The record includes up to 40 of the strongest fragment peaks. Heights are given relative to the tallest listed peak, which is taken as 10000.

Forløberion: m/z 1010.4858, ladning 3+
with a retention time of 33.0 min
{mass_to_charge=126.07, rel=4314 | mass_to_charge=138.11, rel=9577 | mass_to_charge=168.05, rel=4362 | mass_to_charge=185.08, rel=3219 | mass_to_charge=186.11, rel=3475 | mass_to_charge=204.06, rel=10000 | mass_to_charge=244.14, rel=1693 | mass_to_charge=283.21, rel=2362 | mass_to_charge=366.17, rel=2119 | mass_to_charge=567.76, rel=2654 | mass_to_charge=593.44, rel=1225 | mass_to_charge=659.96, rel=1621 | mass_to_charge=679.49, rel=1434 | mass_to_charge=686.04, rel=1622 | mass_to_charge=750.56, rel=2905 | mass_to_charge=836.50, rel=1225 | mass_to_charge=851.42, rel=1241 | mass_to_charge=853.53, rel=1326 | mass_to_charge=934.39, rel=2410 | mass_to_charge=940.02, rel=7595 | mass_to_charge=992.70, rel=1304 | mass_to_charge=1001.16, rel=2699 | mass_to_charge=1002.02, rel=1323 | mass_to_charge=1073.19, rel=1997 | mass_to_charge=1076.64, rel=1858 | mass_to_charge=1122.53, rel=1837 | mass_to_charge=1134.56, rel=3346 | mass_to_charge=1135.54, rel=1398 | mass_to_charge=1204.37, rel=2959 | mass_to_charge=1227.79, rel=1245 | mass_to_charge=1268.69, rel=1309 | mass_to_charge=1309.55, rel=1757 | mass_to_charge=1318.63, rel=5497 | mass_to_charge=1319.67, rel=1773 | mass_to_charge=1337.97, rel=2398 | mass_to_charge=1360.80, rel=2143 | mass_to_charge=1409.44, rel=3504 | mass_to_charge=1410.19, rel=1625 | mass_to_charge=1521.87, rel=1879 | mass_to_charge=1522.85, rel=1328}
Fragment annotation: 679.49 [y6], 851.42 [y8 +GD], 1134.56 [y11 +PGE], 567.76 [y11^2], 1318.63 [y13 +PS], 659.96 [y13^2], 1073.19 [y20^2], 1122.53 [y21^2 +V], 1360.80 [y25^2], 1409.44 [y26^2 +P], 185.08 [a2], 1204.37 [y22^2 or y12-NH3], 1135.54 [y11 M+1], 1319.67 [y13 M+1]
Candidates, best first:
- VLPGQQYVYVLHANEPSPGEGDSNCVTR (confidence 90%)
Mods: none
Chemical formula: C131H201N37O44S
Precursor mass error: +0.2 ppm
Intensity explained: 32%
Backbone bonds with an ion: 8 of 27
Protein: Ceruloplasmin (Cp, Q61147)
Location: 149-176
Protein's organism: Mus musculus
Neutral mass: 3028.436 Da
Residues whose order the peaks leave open: V1-L2, G4-Y7, Y9-E15, P16-S17, P18-E20, G21-D22, S23-R28

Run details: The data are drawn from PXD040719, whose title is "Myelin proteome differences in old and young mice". Species of origin: Mus musculus. The sample: strain: C57BL/6J; material: sciatic nerve myelin fraction (pooled nerves); extract: myelin isolated by sucrose gradient ultracentrifugation. For digestion, trypsin was used. Spectra were acquired by HCD fragmentation; the instrument was Orbitrap Fusion Lumos. Fragment masses are of low resolution, good to about 0.5 m/z.